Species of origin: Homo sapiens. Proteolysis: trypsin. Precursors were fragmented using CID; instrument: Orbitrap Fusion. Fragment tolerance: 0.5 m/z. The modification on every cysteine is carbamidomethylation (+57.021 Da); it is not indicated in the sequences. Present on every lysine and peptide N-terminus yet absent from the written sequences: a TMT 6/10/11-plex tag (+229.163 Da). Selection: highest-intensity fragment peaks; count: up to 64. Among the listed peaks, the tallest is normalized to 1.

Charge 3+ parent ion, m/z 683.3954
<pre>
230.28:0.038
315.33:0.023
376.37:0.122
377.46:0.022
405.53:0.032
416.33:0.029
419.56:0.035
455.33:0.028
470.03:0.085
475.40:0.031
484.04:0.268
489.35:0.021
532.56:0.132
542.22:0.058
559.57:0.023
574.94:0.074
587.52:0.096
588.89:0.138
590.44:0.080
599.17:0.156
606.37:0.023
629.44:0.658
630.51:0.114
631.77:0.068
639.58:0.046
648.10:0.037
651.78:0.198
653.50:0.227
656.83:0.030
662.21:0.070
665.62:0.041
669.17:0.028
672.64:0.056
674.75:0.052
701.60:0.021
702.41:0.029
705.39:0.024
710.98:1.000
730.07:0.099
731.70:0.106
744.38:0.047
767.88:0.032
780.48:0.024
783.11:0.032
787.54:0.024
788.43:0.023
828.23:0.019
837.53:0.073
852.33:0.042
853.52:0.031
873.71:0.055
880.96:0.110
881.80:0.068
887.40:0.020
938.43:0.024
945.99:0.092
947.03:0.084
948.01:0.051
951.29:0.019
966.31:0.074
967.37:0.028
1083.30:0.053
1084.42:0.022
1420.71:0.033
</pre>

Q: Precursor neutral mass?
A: It is 2047.164 Da, since (m/z − 1.00728) × 3 gives that value.

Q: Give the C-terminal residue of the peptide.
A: Lysine, written K.

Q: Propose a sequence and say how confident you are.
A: KPPGENDFDTIK
Confidence in the match: firm, 99%

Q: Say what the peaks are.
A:
* 484.04 = y_6(2+) or b_5(2+)
* 599.17 = b_7(2+)
* 532.56 = b_6-H2O(2+) or y_7-H2O(2+)
* 376.37 = y_1
* 731.70 = y_11(2+)
* 730.07 = b_9(2+)
* 587.52 = b_1
* 590.44 = y_3
* 672.64 = b_8(2+)
* 780.48 = b_10(2+)
* 705.39 = y_4
* 559.57 = a_1
* 377.46 = y_1 M+1
* 489.35 = y_2

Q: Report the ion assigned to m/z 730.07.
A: m/z 730.07: b_9(2+), the first 9 residues (KPPGENDFD), charge 2+.